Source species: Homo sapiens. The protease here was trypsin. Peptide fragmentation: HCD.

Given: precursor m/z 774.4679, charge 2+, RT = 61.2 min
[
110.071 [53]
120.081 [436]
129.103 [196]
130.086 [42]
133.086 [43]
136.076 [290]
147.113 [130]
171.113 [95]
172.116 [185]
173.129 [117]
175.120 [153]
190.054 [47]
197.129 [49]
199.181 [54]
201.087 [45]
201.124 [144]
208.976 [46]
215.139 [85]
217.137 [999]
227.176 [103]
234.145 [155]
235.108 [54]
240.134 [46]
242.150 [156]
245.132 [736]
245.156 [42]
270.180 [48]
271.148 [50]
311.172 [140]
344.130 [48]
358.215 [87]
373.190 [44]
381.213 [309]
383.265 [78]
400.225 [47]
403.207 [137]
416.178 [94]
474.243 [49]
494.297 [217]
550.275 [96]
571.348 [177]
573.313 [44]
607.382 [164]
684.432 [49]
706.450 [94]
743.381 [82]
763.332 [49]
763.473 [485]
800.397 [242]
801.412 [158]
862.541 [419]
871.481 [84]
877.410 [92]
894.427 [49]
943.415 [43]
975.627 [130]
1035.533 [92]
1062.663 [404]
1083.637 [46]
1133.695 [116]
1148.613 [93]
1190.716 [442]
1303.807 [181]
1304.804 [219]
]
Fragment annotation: 147.11 [y1 +K], 234.15 [y2 +S], 381.21 [y3 +F], 494.30 [y4 +L], 607.38 [y5 +L], 706.45 [y6 +V], 763.47 [y7 +G], 862.54 [y8 +V], 975.63 [y9 +L], 1062.66 [y10 +S], 1133.70 [y11 +A], 1190.72 [y12 +G], 1303.81 [y13 +L], 245.13 [b2 +ML], 358.22 [b3 +L], 573.31 [b6 +GAS], 129.10 [y1-H2O], 130.09 [y1-NH3], 217.14 [a2], 171.11 [int. LG], 173.13 [int. SL-CO], 199.18 [int. LL-CO], 201.12 [int. SL], 227.18 [int. LL], 235.11 [int. FS], 242.15 [int. LGA], 270.18 [int. LVG], 383.27 [int. GVLL], 120.08 [imm F], 1304.80 [y13 13C]
Likeliest peptide: MLLGASLVGVLLFSK, almost certain
Mods: none
Bond coverage: 13 of 14
Taxon: Homo sapiens
Precursor neutral mass: 1546.921 Da
Residues the ladder does not order: M1-L2